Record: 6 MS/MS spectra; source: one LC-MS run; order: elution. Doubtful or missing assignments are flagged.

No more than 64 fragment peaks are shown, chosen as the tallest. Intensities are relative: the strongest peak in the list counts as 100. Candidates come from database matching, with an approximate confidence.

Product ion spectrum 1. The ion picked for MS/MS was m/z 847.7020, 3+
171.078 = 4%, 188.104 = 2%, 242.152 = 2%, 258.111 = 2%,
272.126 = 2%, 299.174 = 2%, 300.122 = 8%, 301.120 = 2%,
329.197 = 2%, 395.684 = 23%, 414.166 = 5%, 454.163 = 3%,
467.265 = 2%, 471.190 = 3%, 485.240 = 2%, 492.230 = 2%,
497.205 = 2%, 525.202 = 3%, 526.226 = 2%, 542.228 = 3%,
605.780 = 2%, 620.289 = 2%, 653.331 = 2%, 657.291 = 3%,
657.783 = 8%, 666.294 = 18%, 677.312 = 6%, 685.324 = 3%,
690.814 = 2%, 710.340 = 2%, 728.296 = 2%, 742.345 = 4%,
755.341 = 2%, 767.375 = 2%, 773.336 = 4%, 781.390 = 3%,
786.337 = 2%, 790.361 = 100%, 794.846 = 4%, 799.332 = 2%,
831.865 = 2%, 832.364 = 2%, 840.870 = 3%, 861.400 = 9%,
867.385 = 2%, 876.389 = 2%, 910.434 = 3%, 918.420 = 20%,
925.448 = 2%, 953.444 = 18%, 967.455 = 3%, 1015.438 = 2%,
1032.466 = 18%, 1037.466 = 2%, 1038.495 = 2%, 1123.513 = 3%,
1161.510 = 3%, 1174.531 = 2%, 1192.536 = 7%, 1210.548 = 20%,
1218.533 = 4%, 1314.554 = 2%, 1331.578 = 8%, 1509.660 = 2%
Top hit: GDAGP[+15.9949]AGPKGEP[+15.9949]GSP[+15.9949]GENGAP[+15.9949]GQM[+15.9949]GP[+15.9949]R
P(correct): 70%
Lower-ranked matches: other (prob. 30%)
Peak labels:
171.078 = 4% int(GP[+15.9949]), 188.104 = 2% ?, 242.152 = 2% ?, 258.111 = 2% int(P[+15.9949]GS),
272.126 = 2% ?, 299.174 = 2% ?, 300.122 = 8% int(GEP[+15.9949]), 301.120 = 2% b4,
329.197 = 2% ?, 395.684 = 23% y7 2+, 414.166 = 5% b5, 454.163 = 3% ?,
467.265 = 2% int(P[+15.9949]AGPK), 471.190 = 3% int(P[+15.9949]GENG), 485.240 = 2% ?, 492.230 = 2% y4,
497.205 = 2% ?, 525.202 = 3% ?, 526.226 = 2% ?, 542.228 = 3% b7,
605.780 = 2% b14 2+, 620.289 = 2% y5, 653.331 = 2% ?, 657.291 = 3% y13-H2O 2+,
657.783 = 8% y13-NH3 2+, 666.294 = 18% y13 2+, 677.312 = 6% y6, 685.324 = 3% ?,
690.814 = 2% b16 2+, 710.340 = 2% ?, 728.296 = 2% ?, 742.345 = 4% ?,
755.341 = 2% b17 2+, 767.375 = 2% b9, 773.336 = 4% y7-NH3, 781.390 = 3% ?,
786.337 = 2% y16-NH3 2+, 790.361 = 100% y7, 794.846 = 4% y16 2+, 799.332 = 2% ?,
831.865 = 2% b19-H2O 2+, 832.364 = 2% b19-NH3 2+, 840.870 = 3% b19 2+, 861.400 = 9% y8,
867.385 = 2% b20-H2O 2+, 876.389 = 2% b20 2+, 910.434 = 3% ?, 918.420 = 20% y9,
925.448 = 2% a11, 953.444 = 18% b11, 967.455 = 3% ?, 1015.438 = 2% y10-NH3,
1032.466 = 18% y10, 1037.466 = 2% ?, 1038.495 = 2% ?, 1123.513 = 3% b13,
1161.510 = 3% y11, 1174.531 = 2% ?, 1192.536 = 7% b14-H2O, 1210.548 = 20% b14,
1218.533 = 4% y12, 1314.554 = 2% y13-NH3, 1331.578 = 8% y13, 1509.660 = 2% b17

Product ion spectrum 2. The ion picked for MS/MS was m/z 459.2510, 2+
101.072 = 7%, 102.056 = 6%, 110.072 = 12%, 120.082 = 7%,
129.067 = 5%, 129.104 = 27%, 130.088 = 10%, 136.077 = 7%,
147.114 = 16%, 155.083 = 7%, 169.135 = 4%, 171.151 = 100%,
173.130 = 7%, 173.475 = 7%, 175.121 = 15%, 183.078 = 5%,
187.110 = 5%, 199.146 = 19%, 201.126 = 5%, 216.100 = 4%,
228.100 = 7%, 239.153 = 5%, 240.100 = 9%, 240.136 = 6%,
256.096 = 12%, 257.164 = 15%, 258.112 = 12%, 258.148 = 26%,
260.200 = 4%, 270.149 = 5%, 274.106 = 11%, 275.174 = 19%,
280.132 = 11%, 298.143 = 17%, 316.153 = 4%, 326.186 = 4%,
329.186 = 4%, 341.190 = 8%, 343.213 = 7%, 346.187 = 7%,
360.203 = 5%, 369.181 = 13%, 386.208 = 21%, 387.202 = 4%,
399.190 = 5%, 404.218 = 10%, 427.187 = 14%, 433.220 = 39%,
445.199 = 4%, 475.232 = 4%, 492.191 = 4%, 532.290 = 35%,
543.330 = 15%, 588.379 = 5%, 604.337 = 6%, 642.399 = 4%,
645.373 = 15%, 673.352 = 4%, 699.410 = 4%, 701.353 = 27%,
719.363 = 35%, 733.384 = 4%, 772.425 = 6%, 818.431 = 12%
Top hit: VVS[+27.9949]SIEQK
P(correct): 85%
Lower-ranked matches: other (prob. 15%)
Bonds covered: 6 of 7
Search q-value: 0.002
Order taken from the database: S4-I5
Peak labels:
101.072 = 7% imm Q, 102.056 = 6% imm E, 110.072 = 12% ?, 120.082 = 7% ?,
129.067 = 5% ?, 129.104 = 27% y1-H2O, 130.088 = 10% y1-NH3, 136.077 = 7% ?,
147.114 = 16% y1, 155.083 = 7% ?, 169.135 = 4% ?, 171.151 = 100% a2,
173.130 = 7% ?, 173.475 = 7% ?, 175.121 = 15% ?, 183.078 = 5% ?,
187.110 = 5% ?, 199.146 = 19% b2, 201.126 = 5% ?, 216.100 = 4% ?,
228.100 = 7% ?, 239.153 = 5% ?, 240.100 = 9% ?, 240.136 = 6% ?,
256.096 = 12% ?, 257.164 = 15% y2-H2O, 258.112 = 12% ?, 258.148 = 26% y2-NH3,
260.200 = 4% ?, 270.149 = 5% ?, 274.106 = 11% ?, 275.174 = 19% y2,
280.132 = 11% ?, 298.143 = 17% int(S[+27.9949]SI-H2O), 316.153 = 4% int(S[+27.9949]SI), 326.186 = 4% ?,
329.186 = 4% ?, 341.190 = 8% ?, 343.213 = 7% ?, 346.187 = 7% ?,
360.203 = 5% ?, 369.181 = 13% ?, 386.208 = 21% y3-H2O, 387.202 = 4% ?,
399.190 = 5% ?, 404.218 = 10% y3, 427.187 = 14% ?, 433.220 = 39% ?,
445.199 = 4% int(S[+27.9949]SIE), 475.232 = 4% ?, 492.191 = 4% ?, 532.290 = 35% ?,
543.330 = 15% ?, 588.379 = 5% ?, 604.337 = 6% y5, 642.399 = 4% ?,
645.373 = 15% ?, 673.352 = 4% ?, 699.410 = 4% ?, 701.353 = 27% y6-H2O,
719.363 = 35% y6, 733.384 = 4% ?, 772.425 = 6% ?, 818.431 = 12% y7

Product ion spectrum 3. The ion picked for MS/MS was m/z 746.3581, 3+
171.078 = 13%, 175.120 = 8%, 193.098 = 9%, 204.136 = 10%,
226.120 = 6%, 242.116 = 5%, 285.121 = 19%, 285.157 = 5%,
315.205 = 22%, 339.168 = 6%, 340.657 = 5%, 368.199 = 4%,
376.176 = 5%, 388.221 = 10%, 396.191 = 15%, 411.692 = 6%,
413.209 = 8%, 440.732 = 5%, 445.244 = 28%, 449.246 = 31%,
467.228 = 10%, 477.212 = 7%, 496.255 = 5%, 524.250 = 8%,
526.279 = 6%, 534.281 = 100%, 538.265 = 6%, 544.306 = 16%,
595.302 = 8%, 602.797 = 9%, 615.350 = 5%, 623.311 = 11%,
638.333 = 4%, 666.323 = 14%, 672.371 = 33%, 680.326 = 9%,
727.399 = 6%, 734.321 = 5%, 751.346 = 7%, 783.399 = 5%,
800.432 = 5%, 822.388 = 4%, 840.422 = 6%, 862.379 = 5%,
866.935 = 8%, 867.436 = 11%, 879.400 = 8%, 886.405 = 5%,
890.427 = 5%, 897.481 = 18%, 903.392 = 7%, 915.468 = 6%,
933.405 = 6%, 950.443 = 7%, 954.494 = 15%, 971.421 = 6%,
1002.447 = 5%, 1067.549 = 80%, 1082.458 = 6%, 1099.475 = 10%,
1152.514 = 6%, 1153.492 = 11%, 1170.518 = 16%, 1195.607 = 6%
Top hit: GYP[+15.9949]GNP[+15.9949]GPAGAAGAP[+15.9949]GPQGAVGP[+15.9949]AGK
P(correct): 65%
Lower-ranked matches: other (prob. 35%)
Peak labels:
171.078 = 13% int(P[+15.9949]G), 175.120 = 8% ?, 193.098 = 9% a2, 204.136 = 10% y2,
226.120 = 6% int(PQ), 242.116 = 5% int(GAP[+15.9949]), 285.121 = 19% int(P[+15.9949]GN), 285.157 = 5% int(GAVG),
315.205 = 22% ?, 339.168 = 6% int(P[+15.9949]GPA), 340.657 = 5% ?, 368.199 = 4% ?,
376.176 = 5% ?, 388.221 = 10% y4, 396.191 = 15% int(P[+15.9949]GPQ), 411.692 = 6% ?,
413.209 = 8% ?, 440.732 = 5% y10-NH3 2+, 445.244 = 28% y5, 449.246 = 31% y10 2+,
467.228 = 10% int(P[+15.9949]GPAGA), 477.212 = 7% ?, 496.255 = 5% ?, 524.250 = 8% int(P[+15.9949]GPQGA),
526.279 = 6% ?, 534.281 = 100% y12 2+, 538.265 = 6% ?, 544.306 = 16% y6,
595.302 = 8% ?, 602.797 = 9% ?, 615.350 = 5% y7, 623.311 = 11% ?,
638.333 = 4% ?, 666.323 = 14% ?, 672.371 = 33% y8, 680.326 = 9% ?,
727.399 = 6% ?, 734.321 = 5% ?, 751.346 = 7% ?, 783.399 = 5% y9-NH3,
800.432 = 5% y9, 822.388 = 4% ?, 840.422 = 6% ?, 862.379 = 5% ?,
866.935 = 8% y21 2+, 867.436 = 11% y21 2+ M+1, 879.400 = 8% ?, 886.405 = 5% ?,
890.427 = 5% ?, 897.481 = 18% y10, 903.392 = 7% ?, 915.468 = 6% ?,
933.405 = 6% ?, 950.443 = 7% ?, 954.494 = 15% y11, 971.421 = 6% b11,
1002.447 = 5% ?, 1067.549 = 80% y12, 1082.458 = 6% b13-NH3, 1099.475 = 10% b13,
1152.514 = 6% b14-H2O, 1153.492 = 11% b14-NH3, 1170.518 = 16% b14, 1195.607 = 6% y14

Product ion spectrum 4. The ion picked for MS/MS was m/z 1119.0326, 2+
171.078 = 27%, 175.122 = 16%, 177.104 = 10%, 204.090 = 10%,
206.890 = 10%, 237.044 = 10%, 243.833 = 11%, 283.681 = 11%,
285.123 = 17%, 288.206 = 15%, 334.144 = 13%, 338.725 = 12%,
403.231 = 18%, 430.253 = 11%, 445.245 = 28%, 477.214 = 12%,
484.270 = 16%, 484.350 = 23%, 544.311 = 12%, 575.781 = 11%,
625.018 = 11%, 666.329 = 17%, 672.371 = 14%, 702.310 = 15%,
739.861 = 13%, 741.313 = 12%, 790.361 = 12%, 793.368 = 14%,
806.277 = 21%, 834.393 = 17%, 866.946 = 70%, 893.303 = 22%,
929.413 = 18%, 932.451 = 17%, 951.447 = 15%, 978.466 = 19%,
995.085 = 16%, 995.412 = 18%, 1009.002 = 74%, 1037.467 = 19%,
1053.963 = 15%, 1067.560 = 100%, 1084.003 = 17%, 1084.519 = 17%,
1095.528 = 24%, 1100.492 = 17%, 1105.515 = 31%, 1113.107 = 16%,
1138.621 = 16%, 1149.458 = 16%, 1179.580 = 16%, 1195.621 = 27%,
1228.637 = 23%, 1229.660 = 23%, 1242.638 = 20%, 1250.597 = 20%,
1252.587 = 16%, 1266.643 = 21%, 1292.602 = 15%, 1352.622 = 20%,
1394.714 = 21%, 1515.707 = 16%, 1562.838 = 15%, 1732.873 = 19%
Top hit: GYP[+15.9949]GNP[+15.9949]GPAGAAGAP[+15.9949]GPQGAVGP[+15.9949]AGK
P(correct): 35%
Lower-ranked matches: other (prob. 65%)
Peak labels:
171.078 = 27% ?, 175.122 = 16% ?, 177.104 = 10% ?, 204.090 = 10% ?,
206.890 = 10% ?, 237.044 = 10% ?, 243.833 = 11% ?, 283.681 = 11% ?,
285.123 = 17% int(P[+15.9949]GN), 288.206 = 15% ?, 334.144 = 13% b3, 338.725 = 12% ?,
403.231 = 18% ?, 430.253 = 11% ?, 445.245 = 28% y5, 477.214 = 12% ?,
484.270 = 16% ?, 484.350 = 23% ?, 544.311 = 12% y6, 575.781 = 11% ?,
625.018 = 11% ?, 666.329 = 17% ?, 672.371 = 14% y8, 702.310 = 15% ?,
739.861 = 13% ?, 741.313 = 12% ?, 790.361 = 12% ?, 793.368 = 14% ?,
806.277 = 21% ?, 834.393 = 17% ?, 866.946 = 70% y21 2+, 893.303 = 22% ?,
929.413 = 18% ?, 932.451 = 17% ?, 951.447 = 15% ?, 978.466 = 19% ?,
995.085 = 16% ?, 995.412 = 18% ?, 1009.002 = 74% y24 2+, 1037.467 = 19% ?,
1053.963 = 15% ?, 1067.560 = 100% y12, 1084.003 = 17% ?, 1084.519 = 17% ?,
1095.528 = 24% ?, 1100.492 = 17% ?, 1105.515 = 31% ?, 1113.107 = 16% ?,
1138.621 = 16% ?, 1149.458 = 16% ?, 1179.580 = 16% ?, 1195.621 = 27% y14,
1228.637 = 23% ?, 1229.660 = 23% ?, 1242.638 = 20% ?, 1250.597 = 20% ?,
1252.587 = 16% ?, 1266.643 = 21% y15, 1292.602 = 15% ?, 1352.622 = 20% ?,
1394.714 = 21% y17, 1515.707 = 16% ?, 1562.838 = 15% ?, 1732.873 = 19% y21

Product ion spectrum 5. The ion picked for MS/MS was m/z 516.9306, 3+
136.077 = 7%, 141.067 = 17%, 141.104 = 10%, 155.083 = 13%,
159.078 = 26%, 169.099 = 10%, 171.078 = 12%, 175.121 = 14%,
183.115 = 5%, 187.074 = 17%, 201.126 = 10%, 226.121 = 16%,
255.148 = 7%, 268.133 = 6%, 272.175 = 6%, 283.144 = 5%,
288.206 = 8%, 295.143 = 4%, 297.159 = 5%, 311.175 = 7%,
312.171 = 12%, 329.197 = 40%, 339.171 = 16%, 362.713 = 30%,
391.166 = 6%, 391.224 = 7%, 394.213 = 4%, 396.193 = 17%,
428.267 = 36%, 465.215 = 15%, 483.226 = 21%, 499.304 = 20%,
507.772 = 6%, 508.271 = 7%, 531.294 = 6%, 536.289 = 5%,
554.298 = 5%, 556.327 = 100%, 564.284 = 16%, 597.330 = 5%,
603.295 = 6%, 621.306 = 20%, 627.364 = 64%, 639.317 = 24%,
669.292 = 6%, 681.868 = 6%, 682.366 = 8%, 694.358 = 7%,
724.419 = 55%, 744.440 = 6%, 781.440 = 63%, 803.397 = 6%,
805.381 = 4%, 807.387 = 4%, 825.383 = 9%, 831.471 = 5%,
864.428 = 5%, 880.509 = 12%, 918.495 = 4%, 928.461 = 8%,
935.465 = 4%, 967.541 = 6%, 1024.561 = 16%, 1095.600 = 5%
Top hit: GEP[+15.9949]GPAGSVGPAGAVGPR
P(correct): 65%
Lower-ranked matches: GEPGP[+15.9949]AGSVGPAGAVGPR (prob. 5%); other (prob. 30%)
These differ only in where the modification sits.
Peak labels under the best match:
136.077 = 7% ?, 141.067 = 17% ?, 141.104 = 10% int(PA-CO), 155.083 = 13% int(GP),
159.078 = 26% a2, 169.099 = 10% int(PA), 171.078 = 12% int(P[+15.9949]G), 175.121 = 14% y1,
183.115 = 5% ?, 187.074 = 17% b2, 201.126 = 10% ?, 226.121 = 16% int(GPA),
255.148 = 7% y2-NH3, 268.133 = 6% int(P[+15.9949]GP), 272.175 = 6% y2, 283.144 = 5% int(GPAG),
288.206 = 8% ?, 295.143 = 4% ?, 297.159 = 5% int(PAGA), 311.175 = 7% ?,
312.171 = 12% y3-NH3, 329.197 = 40% y3, 339.171 = 16% int(P[+15.9949]GPA), 362.713 = 30% y8 2+,
391.166 = 6% ?, 391.224 = 7% y9 2+, 394.213 = 4% ?, 396.193 = 17% int(P[+15.9949]GPAG),
428.267 = 36% y4, 465.215 = 15% ?, 483.226 = 21% int(P[+15.9949]GPAGS), 499.304 = 20% y5,
507.772 = 6% ?, 508.271 = 7% ?, 531.294 = 6% ?, 536.289 = 5% ?,
554.298 = 5% ?, 556.327 = 100% y6, 564.284 = 16% ?, 597.330 = 5% ?,
603.295 = 6% ?, 621.306 = 20% ?, 627.364 = 64% y7, 639.317 = 24% ?,
669.292 = 6% b8, 681.868 = 6% y16 2+, 682.366 = 8% y16 2+ M+1, 694.358 = 7% ?,
724.419 = 55% y8, 744.440 = 6% ?, 781.440 = 63% y9, 803.397 = 6% ?,
805.381 = 4% ?, 807.387 = 4% ?, 825.383 = 9% b10, 831.471 = 5% ?,
864.428 = 5% ?, 880.509 = 12% y10, 918.495 = 4% ?, 928.461 = 8% ?,
935.465 = 4% ?, 967.541 = 6% y11, 1024.561 = 16% y12, 1095.600 = 5% y13

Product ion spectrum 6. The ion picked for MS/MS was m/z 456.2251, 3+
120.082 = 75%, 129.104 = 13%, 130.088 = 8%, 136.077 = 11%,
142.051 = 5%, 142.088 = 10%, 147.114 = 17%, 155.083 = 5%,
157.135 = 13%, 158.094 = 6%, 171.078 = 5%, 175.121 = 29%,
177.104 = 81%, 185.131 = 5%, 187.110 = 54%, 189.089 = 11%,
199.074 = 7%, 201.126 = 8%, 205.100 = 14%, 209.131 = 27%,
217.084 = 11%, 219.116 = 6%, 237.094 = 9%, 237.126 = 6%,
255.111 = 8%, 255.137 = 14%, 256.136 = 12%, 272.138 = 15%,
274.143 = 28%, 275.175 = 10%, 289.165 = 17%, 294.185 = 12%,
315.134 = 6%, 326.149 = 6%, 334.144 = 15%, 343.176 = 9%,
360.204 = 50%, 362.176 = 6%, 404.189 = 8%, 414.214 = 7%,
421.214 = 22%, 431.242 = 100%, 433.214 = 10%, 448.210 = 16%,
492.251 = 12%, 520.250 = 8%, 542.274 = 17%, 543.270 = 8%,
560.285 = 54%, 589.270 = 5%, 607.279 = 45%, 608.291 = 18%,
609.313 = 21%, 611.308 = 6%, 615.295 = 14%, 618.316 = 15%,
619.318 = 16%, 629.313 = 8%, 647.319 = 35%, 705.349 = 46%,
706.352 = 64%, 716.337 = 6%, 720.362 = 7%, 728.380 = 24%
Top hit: SK[+58.0055]FADLSEAANR
P(correct): 70%
Lower-ranked matches: other (prob. 30%)
Peak labels:
120.082 = 75% imm F, 129.104 = 13% ?, 130.088 = 8% ?, 136.077 = 11% ?,
142.051 = 5% ?, 142.088 = 10% ?, 147.114 = 17% ?, 155.083 = 5% ?,
157.135 = 13% ?, 158.094 = 6% y1-NH3, 171.078 = 5% ?, 175.121 = 29% y1,
177.104 = 81% ?, 185.131 = 5% ?, 187.110 = 54% ?, 189.089 = 11% int(SE-CO),
199.074 = 7% int(SE-H2O), 201.126 = 8% int(LS), 205.100 = 14% ?, 209.131 = 27% ?,
217.084 = 11% int(SE), 219.116 = 6% int(FA), 237.094 = 9% ?, 237.126 = 6% ?,
255.111 = 8% ?, 255.137 = 14% ?, 256.136 = 12% ?, 272.138 = 15% y2-NH3,
274.143 = 28% b2, 275.175 = 10% ?, 289.165 = 17% y2, 294.185 = 12% ?,
315.134 = 6% ?, 326.149 = 6% ?, 334.144 = 15% int(FAD), 343.176 = 9% y3-NH3,
360.204 = 50% y3, 362.176 = 6% ?, 404.189 = 8% b3-NH3, 414.214 = 7% y4-NH3,
421.214 = 22% b3, 431.242 = 100% y4, 433.214 = 10% ?, 448.210 = 16% ?,
492.251 = 12% b4, 520.250 = 8% int(K[+58.0055]FAD), 542.274 = 17% y5-H2O, 543.270 = 8% ?,
560.285 = 54% y5, 589.270 = 5% b5-H2O, 607.279 = 45% b5, 608.291 = 18% ?,
609.313 = 21% ?, 611.308 = 6% ?, 615.295 = 14% ?, 618.316 = 15% ?,
619.318 = 16% ?, 629.313 = 8% y6-H2O, 647.319 = 35% y6, 705.349 = 46% ?,
706.352 = 64% ?, 716.337 = 6% ?, 720.362 = 7% b6, 728.380 = 24% ?

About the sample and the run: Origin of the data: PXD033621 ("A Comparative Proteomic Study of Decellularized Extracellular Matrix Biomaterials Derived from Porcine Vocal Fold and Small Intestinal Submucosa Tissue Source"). The sample under study is from Sus scrofa. Sample conditions: material: small intestinal submucosa; treatment: decellularized (commercial). The digest was prepared with trypsin. The data come from Orbitrap Fusion.